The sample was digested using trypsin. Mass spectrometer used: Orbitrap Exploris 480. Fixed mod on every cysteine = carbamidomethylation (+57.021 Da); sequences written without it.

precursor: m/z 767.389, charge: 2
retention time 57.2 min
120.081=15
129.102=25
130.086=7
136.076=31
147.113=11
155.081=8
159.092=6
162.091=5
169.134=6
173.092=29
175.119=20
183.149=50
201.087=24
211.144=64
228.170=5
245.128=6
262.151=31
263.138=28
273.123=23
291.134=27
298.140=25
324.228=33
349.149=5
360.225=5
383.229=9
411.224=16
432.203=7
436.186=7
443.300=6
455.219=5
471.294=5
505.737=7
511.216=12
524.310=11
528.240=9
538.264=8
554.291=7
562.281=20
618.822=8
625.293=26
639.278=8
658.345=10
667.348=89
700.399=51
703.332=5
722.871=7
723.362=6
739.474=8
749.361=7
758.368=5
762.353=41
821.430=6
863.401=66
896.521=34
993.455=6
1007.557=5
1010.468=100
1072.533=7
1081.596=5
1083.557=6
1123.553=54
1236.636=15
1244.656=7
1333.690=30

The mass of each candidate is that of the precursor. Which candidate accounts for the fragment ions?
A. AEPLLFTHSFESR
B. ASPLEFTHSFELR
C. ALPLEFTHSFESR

Best fit: A
Per candidate, the matched b and y ions number 19 for A, 1 for B and 10 for C.

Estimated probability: 0.99
Explained peaks: 175.119 is y1 +R, 262.151 is y2 +S, 538.264 is y4 +FE, 625.293 is y5 +S, 762.353 is y6 +H, 863.401 is y7 +T, 432.203 is y7++, 1010.468 is y8 +F, 505.737 is y8++, 1123.553 is y9 +L, 562.281 is y9++, 1236.636 is y10 +L, 618.822 is y10++, 1333.690 is y11 +P, 667.348 is y11++, 201.087 is b2 +AE, 298.140 is b3 +P, 411.224 is b4 +L, 524.310 is b5 +L, 658.345 is y11-H2O++, 722.871 is y12-H2O++, 723.362 is y12-NH3++, 173.092 is a2, 383.229 is a4, 183.149 is int(PL-CO), 211.144 is int(PL), 324.228 is int(PLL), 471.294 is int(PLLF), 120.081 is F immonium